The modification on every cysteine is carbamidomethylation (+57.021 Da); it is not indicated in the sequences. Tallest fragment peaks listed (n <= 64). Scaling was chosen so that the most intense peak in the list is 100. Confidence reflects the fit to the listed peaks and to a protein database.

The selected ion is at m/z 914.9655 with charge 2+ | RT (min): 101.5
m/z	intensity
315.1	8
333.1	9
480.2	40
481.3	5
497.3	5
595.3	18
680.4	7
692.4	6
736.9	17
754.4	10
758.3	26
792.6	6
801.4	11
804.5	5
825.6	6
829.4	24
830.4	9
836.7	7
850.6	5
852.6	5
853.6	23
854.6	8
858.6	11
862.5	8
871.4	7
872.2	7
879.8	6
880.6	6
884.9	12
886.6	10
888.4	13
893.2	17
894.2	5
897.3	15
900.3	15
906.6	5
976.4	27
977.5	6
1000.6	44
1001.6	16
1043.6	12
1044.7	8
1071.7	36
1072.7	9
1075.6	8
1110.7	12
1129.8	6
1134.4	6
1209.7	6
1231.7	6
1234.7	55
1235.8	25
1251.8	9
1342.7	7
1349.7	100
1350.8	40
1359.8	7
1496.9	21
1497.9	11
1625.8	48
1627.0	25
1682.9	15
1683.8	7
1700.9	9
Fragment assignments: [(315.1, "y_3-H2O"), (333.1, "y_3"), (480.2, "y_4"), (481.3, "y_4+i"), (595.3, "y_5"), (680.4, "y_11^2"), (736.9, "y_12^2"), (754.4, "b_6"), (758.3, "y_6"), (792.6, "y_13-H2O^2"), (801.4, "y_13^2"), (825.6, "a_7"), (829.4, "y_7"), (830.4, "y_7+i"), (853.6, "b_7"), (854.6, "b_7+i"), (858.6, "y_14^2"), (976.4, "y_8"), (977.5, "y_8+i"), (1000.6, "b_8"), (1001.6, "b_8+i"), (1043.6, "a_9"), (1071.7, "b_9"), (1072.7, "b_9+i"), (1075.6, "y_9"), (1231.7, "y_10"), (1234.7, "b_10"), (1235.8, "b_10+i"), (1342.7, "y_11-NH3"), (1349.7, "b_11"), (1350.8, "b_11+i"), (1359.8, "y_11"), (1496.9, "b_12"), (1497.9, "b_12+i"), (1625.8, "b_13"), (1627.0, "b_13+i"), (1682.9, "b_14"), (1683.8, "b_14+i")]
Interpretation: LNEIQRVFAYDFEGK (99%)
PTMs: none; Theoretical neutral mass: 1827.9155 Da; Intensity explained: 78%; Bonds covered: 14 of 14; Measured neutral mass: 1827.916 Da

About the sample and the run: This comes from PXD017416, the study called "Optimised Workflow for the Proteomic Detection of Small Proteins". Species: Bacillus subtilis subsp. subtilis str. 168. Proteins were proteolysed with trypsin. Precursors were fragmented using CID. Fragments were measured at unit resolution, so match them within 0.5 m/z.